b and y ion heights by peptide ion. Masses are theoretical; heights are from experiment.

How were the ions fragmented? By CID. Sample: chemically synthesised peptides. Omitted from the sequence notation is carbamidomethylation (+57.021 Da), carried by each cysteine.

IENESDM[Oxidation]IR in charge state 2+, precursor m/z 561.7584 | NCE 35
mz=1009.425 int=6 "y8"
mz=948.398 int=4 "b8"
mz=880.383 int=100 "y7"
mz=835.314 int=3 "b7"
mz=766.340 int=18 "y6"
mz=688.278 int=3 "b6"
mz=637.297 int=51 "y5"
mz=573.251 int=3 "b5"
mz=550.265 int=12 "y4"
mz=505.216 int=8 "y8^2+"
mz=486.219 int=16 "b4"
mz=440.695 int=22 "y7^2+"
mz=435.238 int=7 "y3"
mz=357.177 int=7 "b3"
mz=288.203 int=6 "y2"
mz=243.134 int=29 "b2"
mz=175.119 int=3 "y1"

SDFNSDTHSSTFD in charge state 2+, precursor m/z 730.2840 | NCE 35
mz=1179.455 int=53 "b11"
mz=1110.433 int=20 "y10"
mz=1078.407 int=24 "b10"
mz=996.391 int=29 "y9"
mz=991.375 int=9 "b9"
mz=909.358 int=15 "y8"
mz=904.343 int=9 "b8"
mz=794.332 int=15 "y7"
mz=767.284 int=7 "b7"
mz=693.284 int=5 "y6"
mz=686.768 int=18 "y12^2+"
mz=666.237 int=20 "b6"
mz=663.765 int=100 "b12^2+"
mz=629.255 int=42 "y11^2+"
mz=590.231 int=13 "b11^2+"
mz=556.225 int=9 "y5"
mz=551.210 int=9 "b5"
mz=498.699 int=7 "y9^2+"
mz=496.191 int=5 "b9^2+"
mz=469.193 int=4 "y4"
mz=464.178 int=18 "b4"
mz=455.183 int=7 "y8^2+"
mz=452.675 int=2 "b8^2+"
mz=382.161 int=7 "y3"
mz=350.135 int=7 "b3"
mz=281.113 int=22 "y2"

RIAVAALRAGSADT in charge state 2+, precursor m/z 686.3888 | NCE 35
mz=1102.585 int=7 "y12"
mz=1031.548 int=2 "y11"
mz=932.480 int=4 "y10"
mz=861.442 int=2 "y9"
mz=695.456 int=1 "b7"
mz=677.321 int=7 "y7"
mz=626.860 int=100 "b13^2+"
mz=608.338 int=1 "y13^2+"
mz=582.372 int=2 "b6"
mz=569.346 int=3 "b12^2+"
mz=511.335 int=1 "b5"
mz=440.298 int=1 "b4"
mz=426.282 int=2 "b8^2+"
mz=341.230 int=2 "b3"
mz=270.192 int=1 "b2"

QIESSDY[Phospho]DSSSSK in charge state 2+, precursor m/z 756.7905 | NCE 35
mz=1384.515 int=2 "y12"
mz=1366.468 int=1 "b12"
mz=1279.436 int=1 "b11"
mz=1271.431 int=35 "y11"
mz=1192.404 int=8 "b10"
mz=1142.389 int=100 "y10"
mz=1105.372 int=3 "b9"
mz=1055.356 int=88 "y9"
mz=1018.340 int=3 "b8"
mz=968.324 int=83 "y8"
mz=903.313 int=2 "b7"
mz=853.298 int=60 "y7"
mz=692.761 int=19 "y12^2+"
mz=660.284 int=17 "b6"
mz=636.219 int=91 "y11^2+"
mz=610.268 int=58 "y6"
mz=571.698 int=82 "y10^2+"
mz=545.257 int=3 "b5"
mz=528.182 int=14 "y9^2+"
mz=495.241 int=43 "y5"
mz=484.666 int=5 "y8^2+"
mz=458.225 int=3 "b4"
mz=427.152 int=2 "y7^2+"
mz=408.209 int=19 "y4"
mz=371.193 int=10 "b3"
mz=321.177 int=18 "y3"
mz=242.150 int=9 "b2"
mz=234.145 int=8 "y2"

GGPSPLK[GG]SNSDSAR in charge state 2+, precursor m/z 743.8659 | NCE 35
mz=1312.613 int=3 "b13"
mz=1275.629 int=4 "y11"
mz=1188.597 int=32 "y10"
mz=1154.544 int=8 "b11"
mz=1091.544 int=5 "y9"
mz=1039.517 int=1 "b10"
mz=978.460 int=20 "y8"
mz=952.485 int=3 "b9"
mz=838.442 int=5 "b8"
mz=751.410 int=8 "b7"
mz=736.322 int=35 "y7"
mz=715.355 int=9 "y13^2+"
mz=686.844 int=84 "y12^2+"
mz=649.290 int=9 "y6"
mz=638.318 int=3 "y11^2+"
mz=594.802 int=100 "y10^2+"
mz=546.276 int=2 "y9^2+"
mz=535.247 int=5 "y5"
mz=509.272 int=4 "b6"
mz=489.734 int=3 "y8^2+"
mz=448.215 int=3 "y4"
mz=333.188 int=12 "y3"
mz=299.135 int=3 "b4"

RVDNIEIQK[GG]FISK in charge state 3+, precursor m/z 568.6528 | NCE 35
mz=1106.620 int=4 "y8"
mz=977.578 int=19 "y7"
mz=968.516 int=19 "b8"
mz=864.494 int=36 "y6"
mz=840.457 int=36 "b7"
mz=779.423 int=12 "b12^2+"
mz=736.435 int=53 "y5"
mz=735.907 int=10 "b11^2+"
mz=727.373 int=100 "b6"
mz=679.365 int=6 "b10^2+"
mz=667.377 int=4 "y10^2+"
mz=610.356 int=1 "y9^2+"
mz=605.831 int=5 "b9^2+"
mz=598.331 int=46 "b5"
mz=553.814 int=5 "y8^2+"
mz=494.297 int=30 "y4"
mz=489.293 int=35 "y7^2+"
mz=485.247 int=32 "b4"
mz=484.762 int=5 "b8^2+"
mz=432.751 int=6 "y6^2+"
mz=420.732 int=4 "b7^2+"
mz=371.204 int=9 "b3"
mz=368.721 int=5 "y5^2+"
mz=364.190 int=8 "b6^2+"
mz=347.229 int=9 "y3"
mz=299.669 int=2 "b5^2+"
mz=243.127 int=3 "b4^2+"
mz=234.145 int=16 "y2"